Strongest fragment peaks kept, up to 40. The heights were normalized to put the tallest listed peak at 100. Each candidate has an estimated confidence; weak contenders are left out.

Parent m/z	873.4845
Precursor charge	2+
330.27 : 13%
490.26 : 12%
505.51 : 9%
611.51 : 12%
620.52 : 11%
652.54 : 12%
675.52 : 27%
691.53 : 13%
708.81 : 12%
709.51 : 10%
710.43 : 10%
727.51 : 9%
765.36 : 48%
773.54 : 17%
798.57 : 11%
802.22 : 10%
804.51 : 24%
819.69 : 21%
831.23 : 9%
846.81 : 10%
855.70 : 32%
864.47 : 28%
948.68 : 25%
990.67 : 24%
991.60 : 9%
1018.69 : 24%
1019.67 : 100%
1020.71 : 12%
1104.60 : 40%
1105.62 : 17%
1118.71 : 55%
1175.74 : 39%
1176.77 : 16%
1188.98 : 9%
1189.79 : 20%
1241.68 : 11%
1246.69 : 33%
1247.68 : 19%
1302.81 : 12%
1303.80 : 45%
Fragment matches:
b3: 330.27
y4: 505.51
b6-NH3: 611.51
y5: 620.52
y12²⁺: 652.54
y6: 691.53
b7-H2O: 709.51
b7-NH3: 710.43
b7: 727.51
y14²⁺: 765.36
b8: 798.57
y7: 819.69
p-H2O²⁺: 864.47
y8: 948.68
y9: 1019.67
y9 13C: 1020.71
y10: 1118.71
y11: 1189.79
b12: 1241.68
y12: 1303.80
Putative peptide: TDLINAVAEQADLTK(+8.01)K(+8.01) (0.99)
Molecular formula: C62[13C]12H128N16[15N]4O27 | Calculated mass: 1744.9542 Da | Precursor error: +0.2 ppm | Explained intensity: 55% | Bond coverage: 11 of 15 | Source protein: DNA-binding protein HU (hup, Q99U17) | Location: 4-19 | Organism: Staphylococcus aureus | Observed mass: 1744.954 Da | Stretches of unproven order: T1-D2, L13-K16

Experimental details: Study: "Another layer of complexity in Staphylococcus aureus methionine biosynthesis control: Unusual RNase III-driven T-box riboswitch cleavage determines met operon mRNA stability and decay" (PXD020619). Species sampled: Staphylococcus aureus subsp. aureus str. Newman. Sample details: strain: Newman; material: cells; medium: chemically defined medium without methionine; treatment: methionine addition after methionine deprivation; dose: 10 mM methionine. The enzyme used for digestion was trypsin. Fragment m/z values are accurate only to about 0.5.